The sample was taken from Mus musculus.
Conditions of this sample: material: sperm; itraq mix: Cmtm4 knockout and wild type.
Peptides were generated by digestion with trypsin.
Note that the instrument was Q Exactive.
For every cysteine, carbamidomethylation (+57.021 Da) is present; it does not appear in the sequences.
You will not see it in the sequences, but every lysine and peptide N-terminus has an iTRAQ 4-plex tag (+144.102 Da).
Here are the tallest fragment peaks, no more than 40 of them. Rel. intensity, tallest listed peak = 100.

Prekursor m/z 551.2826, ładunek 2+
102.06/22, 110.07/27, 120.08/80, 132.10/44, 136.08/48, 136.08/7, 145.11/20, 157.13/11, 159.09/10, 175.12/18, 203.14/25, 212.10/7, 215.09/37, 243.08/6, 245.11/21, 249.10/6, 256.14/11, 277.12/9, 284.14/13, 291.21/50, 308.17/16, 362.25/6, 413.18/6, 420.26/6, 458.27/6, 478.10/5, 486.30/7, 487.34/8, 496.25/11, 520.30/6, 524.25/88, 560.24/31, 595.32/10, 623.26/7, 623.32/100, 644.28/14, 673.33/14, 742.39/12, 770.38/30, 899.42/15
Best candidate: YSEVFEAI [very strong, 99%]
PTMs: only the fixed ones | Formula: C49[13C]3H76N9[15N]O16 | Calculated monoisotopic mass: 1100.5512 Da | Explained intensity: 61% | Neutral mass: 1100.551 Da | Order not fixed by the main ion series: S2-E3
Interpreted peaks: 102.06 -> immonium E, 120.08 -> immonium F, 132.10 -> y1, 136.08 -> immonium Y, 145.11 -> intact tag, 203.14 -> y2, 277.12 -> int FE, 308.17 -> b1, 496.25 -> a3, 524.25 -> b3, 595.32 -> a4, 623.32 -> b4, 742.39 -> a5, 770.38 -> b5, 899.42 -> b6